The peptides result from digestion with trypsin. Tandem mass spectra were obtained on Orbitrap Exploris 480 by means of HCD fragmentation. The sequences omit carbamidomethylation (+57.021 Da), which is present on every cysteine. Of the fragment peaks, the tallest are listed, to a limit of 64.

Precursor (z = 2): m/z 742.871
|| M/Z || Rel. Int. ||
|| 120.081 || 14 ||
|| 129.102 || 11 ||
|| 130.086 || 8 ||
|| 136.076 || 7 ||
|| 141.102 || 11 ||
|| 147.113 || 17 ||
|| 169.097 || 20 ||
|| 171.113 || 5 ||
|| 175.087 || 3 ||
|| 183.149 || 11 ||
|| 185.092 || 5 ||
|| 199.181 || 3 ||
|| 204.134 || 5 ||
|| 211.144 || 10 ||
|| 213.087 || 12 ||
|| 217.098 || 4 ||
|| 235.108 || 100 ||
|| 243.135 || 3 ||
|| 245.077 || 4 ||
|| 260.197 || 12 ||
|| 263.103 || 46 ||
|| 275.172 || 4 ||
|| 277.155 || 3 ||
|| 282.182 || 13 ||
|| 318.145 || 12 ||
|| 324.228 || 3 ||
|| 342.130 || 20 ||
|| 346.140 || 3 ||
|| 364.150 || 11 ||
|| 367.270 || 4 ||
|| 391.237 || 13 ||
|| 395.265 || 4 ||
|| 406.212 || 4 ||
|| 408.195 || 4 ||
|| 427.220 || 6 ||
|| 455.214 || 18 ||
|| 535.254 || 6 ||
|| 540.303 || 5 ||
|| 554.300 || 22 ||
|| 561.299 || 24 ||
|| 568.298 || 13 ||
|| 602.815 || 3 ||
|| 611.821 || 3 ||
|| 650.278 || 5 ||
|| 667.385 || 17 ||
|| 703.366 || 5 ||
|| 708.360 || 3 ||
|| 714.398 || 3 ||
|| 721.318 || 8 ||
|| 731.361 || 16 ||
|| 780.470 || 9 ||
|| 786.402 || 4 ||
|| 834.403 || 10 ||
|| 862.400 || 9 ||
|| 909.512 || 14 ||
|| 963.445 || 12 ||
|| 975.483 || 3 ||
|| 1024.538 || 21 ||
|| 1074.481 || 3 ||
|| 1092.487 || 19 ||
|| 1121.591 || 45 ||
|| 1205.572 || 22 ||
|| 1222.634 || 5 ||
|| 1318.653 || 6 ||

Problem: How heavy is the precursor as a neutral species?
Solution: Using (m/z − 1.00728) × 2, the mass is 1483.727 Da.

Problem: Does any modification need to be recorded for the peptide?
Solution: No, there is none to report.

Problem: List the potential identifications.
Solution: {"DFTPDEILYMLK": 0.99}

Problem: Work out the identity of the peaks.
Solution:
120.081  imm. F
129.102  y1-H2O+
130.086  y1-NH3+
136.076  imm. Y
147.113  y1+
185.092  PD-CO internal
213.087  PD internal
235.108  a2+
243.135  EI internal
245.077  DE internal
260.197  y2+
263.103  b2+
277.155  LY internal
342.130  PDE internal
346.140  b3-H2O+
364.150  b3+
391.237  y3+
408.195  LYM internal
455.214  PDEI internal
554.300  y4+
561.299  y9++
568.298  PDEIL internal
602.815  y10-H2O++
611.821  y10++
667.385  y5+
731.361  PDEILY internal
780.470  y6+
909.512  y7+
1024.538  y8+
1121.591  y9+
1222.634  y10+

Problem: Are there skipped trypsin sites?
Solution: It has none.

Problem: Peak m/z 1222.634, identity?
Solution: What appears at m/z 1222.634 is y10+, namely the last 10 residues (TPDEILYMLK), charge 1+.